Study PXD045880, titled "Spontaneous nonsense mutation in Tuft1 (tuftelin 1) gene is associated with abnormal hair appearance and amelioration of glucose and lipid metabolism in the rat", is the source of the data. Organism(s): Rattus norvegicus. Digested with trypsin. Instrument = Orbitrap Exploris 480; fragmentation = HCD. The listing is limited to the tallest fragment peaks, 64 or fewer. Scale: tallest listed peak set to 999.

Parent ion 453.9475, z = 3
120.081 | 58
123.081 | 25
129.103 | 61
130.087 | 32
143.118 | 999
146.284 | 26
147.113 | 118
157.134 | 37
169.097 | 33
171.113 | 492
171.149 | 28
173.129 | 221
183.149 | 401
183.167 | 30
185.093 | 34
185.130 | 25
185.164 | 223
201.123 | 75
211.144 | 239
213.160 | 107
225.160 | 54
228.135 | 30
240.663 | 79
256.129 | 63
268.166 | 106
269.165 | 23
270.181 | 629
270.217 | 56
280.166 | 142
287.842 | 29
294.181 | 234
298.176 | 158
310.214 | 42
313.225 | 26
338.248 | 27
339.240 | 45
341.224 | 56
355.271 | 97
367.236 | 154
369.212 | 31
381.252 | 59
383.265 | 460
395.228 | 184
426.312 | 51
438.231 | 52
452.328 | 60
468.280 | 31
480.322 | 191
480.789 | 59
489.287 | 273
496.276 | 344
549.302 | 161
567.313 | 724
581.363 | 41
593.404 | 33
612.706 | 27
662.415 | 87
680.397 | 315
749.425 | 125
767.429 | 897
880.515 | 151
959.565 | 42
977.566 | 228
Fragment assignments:
| m/z | ion |
|---|---|
| 147.113 | y1 +K |
| 294.181 | y2 +F |
| 395.228 | y3 +T |
| 496.276 | y4 +T |
| 567.313 | y5 +A |
| 680.397 | y6 +L |
| 767.429 | y7 +S |
| 880.515 | y8 +I |
| 977.566 | y9 +P |
| 489.287 | y9²⁺ |
| 171.113 | b2 +AV |
| 270.181 | b3 +V |
| 383.265 | b4 +L |
| 480.322 | b5 +P |
| 593.404 | b6 +I |
| 129.103 | y1-H2O |
| 130.087 | y1-NH3 |
| 549.302 | y5-H2O |
| 749.425 | y7-H2O |
| 143.118 | a2 |
| 355.271 | a4 |
| 157.134 | int. LA-CO |
| 173.129 | int. IS-CO |
| 183.149 | int. LP-CO |
| 185.130 | int. LA |
| 185.164 | int. VL-CO |
| 201.123 | int. IS |
| 211.144 | int. LP |
| 213.160 | int. VL |
| 280.166 | int. PIS-H2O |
| 298.176 | int. PIS |
| 310.214 | int. VLP |
| 120.081 | imm(F) |
Call: AVVLPISLATTFK (near certain)
Mods: none | Theoretical neutral mass: 1358.8173 Da | Intensity explained: 85% | Organism: Rattus norvegicus | Residues whose order the peaks leave open: A1-V2